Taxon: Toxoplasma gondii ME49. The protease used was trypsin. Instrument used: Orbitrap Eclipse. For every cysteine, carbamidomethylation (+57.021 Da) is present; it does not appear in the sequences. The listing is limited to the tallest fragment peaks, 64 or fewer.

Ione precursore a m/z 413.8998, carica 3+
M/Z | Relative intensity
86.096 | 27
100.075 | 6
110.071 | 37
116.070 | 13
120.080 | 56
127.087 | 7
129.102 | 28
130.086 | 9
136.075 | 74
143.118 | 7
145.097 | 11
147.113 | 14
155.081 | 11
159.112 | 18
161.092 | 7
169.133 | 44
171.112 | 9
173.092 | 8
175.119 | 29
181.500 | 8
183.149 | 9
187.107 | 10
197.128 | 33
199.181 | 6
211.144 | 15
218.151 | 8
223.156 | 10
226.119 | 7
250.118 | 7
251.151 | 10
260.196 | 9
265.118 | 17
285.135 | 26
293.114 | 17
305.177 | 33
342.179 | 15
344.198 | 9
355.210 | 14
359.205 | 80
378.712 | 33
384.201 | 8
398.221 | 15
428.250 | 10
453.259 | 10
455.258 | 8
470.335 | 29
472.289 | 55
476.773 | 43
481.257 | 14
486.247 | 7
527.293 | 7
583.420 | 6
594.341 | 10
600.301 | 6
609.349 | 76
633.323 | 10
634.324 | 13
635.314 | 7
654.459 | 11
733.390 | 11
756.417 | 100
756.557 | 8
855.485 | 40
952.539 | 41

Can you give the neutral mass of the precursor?
Neutral mass: 1238.678 Da; formula: (m/z − 1.00728) × 3.

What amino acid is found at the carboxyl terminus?
Arginine, symbol R.

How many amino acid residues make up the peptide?
Residue count: 11.

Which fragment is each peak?
86.096 [immonium L/I] | 110.071 [immonium H] | 120.080 [immonium F] | 159.112 [a2] | 169.133 [int. PV-28] | 175.119 [y1] | 183.149 [int. LP-28] | 187.107 [b2] | 197.128 [int. PV] | 211.144 [int. LP] | 223.156 [int. HL-28] | 251.151 [int. HL] | 285.135 [int. FH] | 305.177 [y5^2] | 342.179 [y3-17] | 344.198 [int. PVF] | 359.205 [y3] | 378.712 [y6^2] | 384.201 [int. VFH] | 398.221 [int. FHL] | 428.250 [y7^2] | 455.258 [y4-17] | 472.289 [y4] | 476.773 [y8^2] | 481.257 [int. PVFH] | 527.293 [y9^2] | 594.341 [int. PVFHL] | 609.349 [y5] | 756.417 [y6] | 855.485 [y7] | 952.539 [y8]

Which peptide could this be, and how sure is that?
VSTPVFHLPSR
Probability correct: 0.99

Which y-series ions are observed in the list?
y1, y3, y4, y5, y6, y7, y8 and y9.